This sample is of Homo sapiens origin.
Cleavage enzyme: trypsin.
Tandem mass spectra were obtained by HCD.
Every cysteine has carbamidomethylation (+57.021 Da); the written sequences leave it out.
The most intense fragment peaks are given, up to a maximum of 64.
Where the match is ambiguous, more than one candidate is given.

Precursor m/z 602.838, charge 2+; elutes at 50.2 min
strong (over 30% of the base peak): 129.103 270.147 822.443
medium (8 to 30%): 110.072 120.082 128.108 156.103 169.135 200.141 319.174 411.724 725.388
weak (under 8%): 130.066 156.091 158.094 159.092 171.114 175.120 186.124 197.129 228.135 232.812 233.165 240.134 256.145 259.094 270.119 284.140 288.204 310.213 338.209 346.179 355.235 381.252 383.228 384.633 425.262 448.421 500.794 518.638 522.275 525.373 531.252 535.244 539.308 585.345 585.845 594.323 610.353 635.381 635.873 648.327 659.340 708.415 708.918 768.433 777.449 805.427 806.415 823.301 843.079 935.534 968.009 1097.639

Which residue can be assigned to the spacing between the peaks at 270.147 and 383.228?
Measured gap 113.081 versus residue mass 113.084: a match to leucine or isoleucine (L/I).

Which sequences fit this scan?
[+42.0106]-LNIPWNHIR - 99%

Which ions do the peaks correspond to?
822.443 y6; 270.147 b2; 156.103 b1; 411.724 y6++; 128.108 a1; 725.388 y5; 110.072 immonium H; 200.141 NI-CO internal; 175.120 y1; 539.308 y4; 159.092 immonium W; 355.235 a3; 425.262 y3; 383.228 b3; 256.145 PW-CO internal; 288.204 y2; 935.534 y7; 522.275 y4-NH3; 284.140 PW internal; 535.244 PWNH internal; 594.323 precursor-NH3++; 228.135 NI internal; 648.327 PWNHI internal; 158.094 y1-NH3

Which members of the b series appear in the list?
b1, b2 and b3.

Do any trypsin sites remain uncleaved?
There are none.

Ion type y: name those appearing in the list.
y1, y2, y3, y4, y5, y6 and y7.

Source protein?
L-aminoadipate-semialdehyde dehydrogenase-phosphopantetheinyl transferase (AASDHPPT, Q9NRN7), residues 75 to 83.